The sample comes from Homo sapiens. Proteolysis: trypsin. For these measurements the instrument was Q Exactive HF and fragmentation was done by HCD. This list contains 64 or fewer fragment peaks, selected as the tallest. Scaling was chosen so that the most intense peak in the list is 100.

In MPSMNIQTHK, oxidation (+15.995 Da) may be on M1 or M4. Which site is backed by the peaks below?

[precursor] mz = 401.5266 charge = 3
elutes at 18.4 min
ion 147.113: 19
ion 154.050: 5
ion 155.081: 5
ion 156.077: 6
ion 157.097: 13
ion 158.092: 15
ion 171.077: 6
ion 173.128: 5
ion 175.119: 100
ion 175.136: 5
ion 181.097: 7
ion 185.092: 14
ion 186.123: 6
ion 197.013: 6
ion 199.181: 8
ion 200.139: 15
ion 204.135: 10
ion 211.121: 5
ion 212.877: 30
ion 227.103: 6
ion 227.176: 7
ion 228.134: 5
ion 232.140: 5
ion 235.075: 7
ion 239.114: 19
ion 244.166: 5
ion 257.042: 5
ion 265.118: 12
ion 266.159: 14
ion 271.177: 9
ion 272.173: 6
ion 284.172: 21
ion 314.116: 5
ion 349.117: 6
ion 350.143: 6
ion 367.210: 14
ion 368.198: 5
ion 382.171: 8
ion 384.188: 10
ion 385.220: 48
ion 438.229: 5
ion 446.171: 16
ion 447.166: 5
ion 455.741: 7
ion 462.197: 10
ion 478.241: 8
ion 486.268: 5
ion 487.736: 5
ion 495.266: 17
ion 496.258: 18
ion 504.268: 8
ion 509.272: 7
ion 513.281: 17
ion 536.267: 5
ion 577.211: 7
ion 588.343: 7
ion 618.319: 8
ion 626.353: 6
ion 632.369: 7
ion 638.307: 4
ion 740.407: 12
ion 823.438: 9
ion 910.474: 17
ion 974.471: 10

ion(s): y8(2+) at 487.736, y9(2+) at 536.267 and y8 at 974.471 | fits: M4 | does not fit: M1. Site: M4. Peptide: MPSM(+15.99)NIQTHK.

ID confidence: near certain, 98%
Matched peaks: {"y1": 147.11, "y2": 284.17, "y3": 385.22, "y4": 513.28, "y6": 740.41, "y8": 974.47, "y8(2+)": 487.74, "y9(2+)": 536.27, "b5": 577.21, "y2-H2O": 266.16, "y3-H2O": 367.21, "y4-H2O": 495.27, "y7-CH4SO": 823.44, "y8-CH4SO": 910.47, "y8-CH4SO(2+)": 455.74, "y9-CH4SO(2+)": 504.27, "int(SM(+15.99)N)": 349.12, "int(PSM(+15.99)N)": 446.17}